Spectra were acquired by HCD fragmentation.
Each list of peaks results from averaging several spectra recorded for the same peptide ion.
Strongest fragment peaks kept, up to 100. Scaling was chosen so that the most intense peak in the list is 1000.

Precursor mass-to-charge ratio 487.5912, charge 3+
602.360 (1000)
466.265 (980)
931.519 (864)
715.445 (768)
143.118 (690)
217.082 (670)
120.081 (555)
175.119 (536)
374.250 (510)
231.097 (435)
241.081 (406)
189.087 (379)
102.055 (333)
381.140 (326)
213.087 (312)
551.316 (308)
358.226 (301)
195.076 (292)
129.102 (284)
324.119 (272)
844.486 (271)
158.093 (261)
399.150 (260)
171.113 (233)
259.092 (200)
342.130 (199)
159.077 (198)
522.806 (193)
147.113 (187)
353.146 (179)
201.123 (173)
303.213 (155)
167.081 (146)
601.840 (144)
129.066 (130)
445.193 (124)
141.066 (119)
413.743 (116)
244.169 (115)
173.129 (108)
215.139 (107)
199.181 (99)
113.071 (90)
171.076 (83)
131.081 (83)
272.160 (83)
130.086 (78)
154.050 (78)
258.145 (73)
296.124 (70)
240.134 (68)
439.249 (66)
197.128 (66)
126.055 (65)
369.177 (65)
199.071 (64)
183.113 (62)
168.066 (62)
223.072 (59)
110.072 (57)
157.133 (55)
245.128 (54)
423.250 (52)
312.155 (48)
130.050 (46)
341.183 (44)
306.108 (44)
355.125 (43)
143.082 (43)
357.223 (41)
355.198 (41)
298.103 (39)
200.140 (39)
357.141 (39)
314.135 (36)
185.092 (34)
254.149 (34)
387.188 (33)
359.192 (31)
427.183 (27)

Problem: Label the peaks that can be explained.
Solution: 175.119 (y1 +R); 303.213 (y2 +K); 374.250 (y3 +A); 244.169 (y4^2+ +I); 602.360 (y5 +D); 715.445 (y6 +L); 358.226 (y6^2+); 844.486 (y7 +E); 931.519 (y8 +S); 466.265 (y8^2+); 522.806 (y9^2+ +I); 551.316 (y10^2+ +G); 601.840 (y11^2+ +T); 259.092 (b2 +EE); 158.093 (y1-17); 357.223 (y3-17); 413.743 (y7-18^2+); 241.081 (b2-18); 342.130 (b3-18); 399.150 (b4-18); 102.055 (a1); 231.097 (a2); 131.081 (int(TG-28)); 141.066 (int(TG-18)); 143.118 (int(GI-28)); 159.077 (int(TG)); 171.113 (int(GI)); 173.129 (int(IS-28)); 183.113 (int(IS-18)); 189.087 (int(SE-28)); 199.071 (int(SE-18)); 200.140 (int(AK)); 201.123 (int(IS)); 217.082 (int(SE)); 240.134 (int(GIS-18)); 254.149 (int(TGI-18)); 258.145 (int(GIS)); 272.160 (int(TGI)); 359.192 (int(TGIS)); 387.188 (int(GISE)); 445.193 (int(SELD))

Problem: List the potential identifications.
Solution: EETGISELDIAKR
Estimated confidence: 0.99

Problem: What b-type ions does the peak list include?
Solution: b2.

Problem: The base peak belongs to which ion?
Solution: The ion y5 gives the peak at m/z 602.360; it corresponds to the last 5 residues (DIAKR), charge 1+.